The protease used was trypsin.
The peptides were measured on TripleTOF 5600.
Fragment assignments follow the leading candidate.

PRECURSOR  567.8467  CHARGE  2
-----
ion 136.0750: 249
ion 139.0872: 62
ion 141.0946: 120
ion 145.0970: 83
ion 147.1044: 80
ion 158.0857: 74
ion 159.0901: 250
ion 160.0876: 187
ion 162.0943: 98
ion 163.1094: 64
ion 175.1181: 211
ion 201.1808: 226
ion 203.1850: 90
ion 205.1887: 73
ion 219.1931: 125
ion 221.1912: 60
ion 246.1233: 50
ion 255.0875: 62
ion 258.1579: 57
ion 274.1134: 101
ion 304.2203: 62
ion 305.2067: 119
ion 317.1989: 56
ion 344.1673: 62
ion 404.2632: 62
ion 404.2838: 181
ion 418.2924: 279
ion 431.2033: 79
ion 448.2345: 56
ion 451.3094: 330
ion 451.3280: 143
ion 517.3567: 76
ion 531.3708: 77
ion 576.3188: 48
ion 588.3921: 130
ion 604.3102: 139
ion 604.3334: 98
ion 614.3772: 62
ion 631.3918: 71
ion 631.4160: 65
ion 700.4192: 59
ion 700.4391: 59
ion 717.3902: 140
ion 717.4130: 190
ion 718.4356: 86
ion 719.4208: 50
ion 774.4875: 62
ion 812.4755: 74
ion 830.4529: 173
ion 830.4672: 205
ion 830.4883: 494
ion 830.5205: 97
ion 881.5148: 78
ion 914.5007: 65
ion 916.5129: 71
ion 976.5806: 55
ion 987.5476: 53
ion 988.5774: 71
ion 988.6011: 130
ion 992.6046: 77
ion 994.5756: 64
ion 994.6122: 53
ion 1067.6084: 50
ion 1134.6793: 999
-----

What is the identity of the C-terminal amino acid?
Arginine (R)

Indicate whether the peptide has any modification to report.
Yes. Modification(s): an iTRAQ 8-plex tag on the N-terminus.

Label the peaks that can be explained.
175.1181 → y1 +R
448.2345 → y3 +SW
604.3102 → y5 +GV
717.4130 → y6 +L
418.2924 → b1 +[iTRAQ8plex]-L
531.3708 → b2 +L
588.3921 → b3 +G
774.4875 → b5 +VS
344.1673 → y2-NH3
431.2033 → y3-NH3
1134.6793 → prec
159.0901 → Imm-W
305.2067 → intact tag

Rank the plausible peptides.
[iTRAQ8plex]-LLGVSWR - confident

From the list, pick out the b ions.
b1, b2, b3 and b5.

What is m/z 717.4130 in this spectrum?
The ion y6 gives the peak at m/z 717.4130; it corresponds to the last 6 residues (LGVSWR), charge 1+.

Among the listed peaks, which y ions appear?
y1, y3, y5 and y6.